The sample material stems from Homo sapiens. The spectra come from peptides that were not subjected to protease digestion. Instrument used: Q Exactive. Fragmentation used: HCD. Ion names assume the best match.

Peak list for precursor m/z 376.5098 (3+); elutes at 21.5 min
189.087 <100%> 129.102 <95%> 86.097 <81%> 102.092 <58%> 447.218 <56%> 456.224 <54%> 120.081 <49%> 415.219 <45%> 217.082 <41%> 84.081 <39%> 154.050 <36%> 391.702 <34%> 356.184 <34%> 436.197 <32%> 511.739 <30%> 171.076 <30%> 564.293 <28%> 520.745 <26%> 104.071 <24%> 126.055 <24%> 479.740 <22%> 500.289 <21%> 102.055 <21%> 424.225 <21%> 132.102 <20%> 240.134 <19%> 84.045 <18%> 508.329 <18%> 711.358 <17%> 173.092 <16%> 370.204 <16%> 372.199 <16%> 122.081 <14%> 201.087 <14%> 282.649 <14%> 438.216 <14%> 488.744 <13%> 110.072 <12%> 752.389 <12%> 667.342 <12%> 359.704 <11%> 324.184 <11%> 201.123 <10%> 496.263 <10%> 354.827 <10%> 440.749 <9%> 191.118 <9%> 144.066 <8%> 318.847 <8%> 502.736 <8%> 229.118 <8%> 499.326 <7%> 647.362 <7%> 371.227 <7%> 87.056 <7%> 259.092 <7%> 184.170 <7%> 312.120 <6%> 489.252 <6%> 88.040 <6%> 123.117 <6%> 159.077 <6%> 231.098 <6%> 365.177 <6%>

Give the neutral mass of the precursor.
Computed: 1126.508 Da. Method: (m/z − 1.00728) × 3.

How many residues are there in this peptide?
9 amino acid residues.

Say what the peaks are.
84.045 → immonium E-H2O
84.081 → immonium K-NH3
87.056 → immonium N
102.055 → immonium E
120.081 → immonium F
189.087 → a2
217.082 → b2
282.649 → y4²⁺
324.184 → y5-CH4SO²⁺
356.184 → y5²⁺
359.704 → y6-CH4SO²⁺
372.199 → y3-CH4SO
391.702 → y6²⁺
424.225 → y7-CH4SO²⁺
436.197 → y3
447.218 → y7-H2O²⁺
456.224 → y7²⁺
488.744 → y8-CH4SO²⁺
511.739 → y8-H2O²⁺
520.745 → y8²⁺
564.293 → y4
647.362 → y5-CH4SO
711.358 → y5

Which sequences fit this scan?
SEEAFKNRM(+15.99)
ID confidence: firm, 99%
Also possible: none found

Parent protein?
Mortality factor 4-like protein 2 (MORF4L2, Q15014), residues 111 to 119.

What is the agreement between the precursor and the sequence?
That is an error of -0.1 ppm, since the calculated m/z is 376.5098.

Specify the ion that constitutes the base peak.
What appears at m/z 189.087 is a2, namely the first 2 residues (SE), charge 1+, minus CO.

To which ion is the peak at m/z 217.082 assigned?
The ion observed at m/z 217.082 is b2. It represents the first 2 residues (SE), charge 1+.